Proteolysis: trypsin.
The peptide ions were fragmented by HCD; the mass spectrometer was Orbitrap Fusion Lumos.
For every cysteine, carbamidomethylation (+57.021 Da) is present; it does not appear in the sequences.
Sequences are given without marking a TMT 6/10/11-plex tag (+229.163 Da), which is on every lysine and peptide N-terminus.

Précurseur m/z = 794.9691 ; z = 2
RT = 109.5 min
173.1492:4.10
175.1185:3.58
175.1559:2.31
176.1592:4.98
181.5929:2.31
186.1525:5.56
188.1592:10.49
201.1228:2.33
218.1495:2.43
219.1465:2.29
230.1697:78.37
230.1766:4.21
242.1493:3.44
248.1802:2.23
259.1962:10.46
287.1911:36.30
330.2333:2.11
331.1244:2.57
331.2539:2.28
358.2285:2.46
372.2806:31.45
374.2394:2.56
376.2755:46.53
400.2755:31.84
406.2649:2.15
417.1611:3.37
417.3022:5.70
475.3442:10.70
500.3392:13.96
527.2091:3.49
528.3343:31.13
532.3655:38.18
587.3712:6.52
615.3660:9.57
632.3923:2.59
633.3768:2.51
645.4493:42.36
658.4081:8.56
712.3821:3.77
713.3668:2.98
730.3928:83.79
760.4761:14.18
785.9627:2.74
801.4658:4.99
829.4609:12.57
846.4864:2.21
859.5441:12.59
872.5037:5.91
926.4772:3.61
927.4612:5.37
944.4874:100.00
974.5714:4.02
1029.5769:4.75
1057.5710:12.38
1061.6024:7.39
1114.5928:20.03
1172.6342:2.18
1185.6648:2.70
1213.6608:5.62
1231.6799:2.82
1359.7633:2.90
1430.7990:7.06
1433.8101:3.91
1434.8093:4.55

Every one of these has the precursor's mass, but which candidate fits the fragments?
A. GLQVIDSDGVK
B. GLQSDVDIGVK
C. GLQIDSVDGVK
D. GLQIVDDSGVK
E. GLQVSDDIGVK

B, namely GLQSDVDIGVK.

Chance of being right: 99%
Interpreted peaks: 230.1697 cleaved tag, 242.1493 int(LQ), 259.1962 a1, 287.1911 b1, 331.1244 int(QSD), 372.2806 a2, 376.2755 y1, 400.2755 b2, 417.1611 int(SDVD), 475.3442 y2, 500.3392 a3, 528.3343 b3, 532.3655 y3, 587.3712 a4, 615.3660 b4, 645.4493 y4, 712.3821 b5-H2O, 713.3668 b5-NH3, 730.3928 b5, 760.4761 y5, 785.9627 prec-H2O++, 801.4658 a6, 829.4609 b6, 859.5441 y6, 926.4772 b7-H2O, 927.4612 b7-NH3, 944.4874 b7, 974.5714 y7, 1029.5769 a8, 1057.5710 b8, 1061.6024 y8, 1114.5928 b9, 1172.6342 y9-NH3, 1185.6648 a10, 1213.6608 b10